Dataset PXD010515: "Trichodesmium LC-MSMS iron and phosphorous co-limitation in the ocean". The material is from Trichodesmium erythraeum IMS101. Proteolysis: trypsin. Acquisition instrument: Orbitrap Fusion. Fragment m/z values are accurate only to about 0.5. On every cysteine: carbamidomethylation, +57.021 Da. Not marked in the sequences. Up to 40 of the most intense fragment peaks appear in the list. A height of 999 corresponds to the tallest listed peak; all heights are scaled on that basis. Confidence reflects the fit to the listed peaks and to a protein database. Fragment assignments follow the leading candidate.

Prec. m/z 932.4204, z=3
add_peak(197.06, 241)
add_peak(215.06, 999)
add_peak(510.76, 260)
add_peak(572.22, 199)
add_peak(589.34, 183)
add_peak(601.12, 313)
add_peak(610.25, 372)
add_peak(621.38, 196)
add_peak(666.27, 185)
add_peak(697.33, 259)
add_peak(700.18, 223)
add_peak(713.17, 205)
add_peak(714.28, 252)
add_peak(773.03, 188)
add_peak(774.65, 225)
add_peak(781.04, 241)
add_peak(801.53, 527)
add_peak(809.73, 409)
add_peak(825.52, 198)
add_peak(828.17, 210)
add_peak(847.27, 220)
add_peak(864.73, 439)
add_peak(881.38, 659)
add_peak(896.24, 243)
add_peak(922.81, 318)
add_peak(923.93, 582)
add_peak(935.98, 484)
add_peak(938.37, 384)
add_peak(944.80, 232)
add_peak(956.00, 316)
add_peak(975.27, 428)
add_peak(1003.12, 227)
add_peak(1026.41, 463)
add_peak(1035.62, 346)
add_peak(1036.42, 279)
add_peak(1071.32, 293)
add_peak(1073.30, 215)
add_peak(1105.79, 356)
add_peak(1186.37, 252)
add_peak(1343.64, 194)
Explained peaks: 601.12 y5 | 714.28 y6 | 1071.32 y9 | 1186.37 y10 | 610.25 b11^2 | 975.27 b9-17 | 215.06 a2
Sequences that fit:
1. EINTDTNFGINSM(+15.99)GVDNNELDTTHK - 0.60
2. none of these - 0.40
Measured neutral mass: 2794.239 Da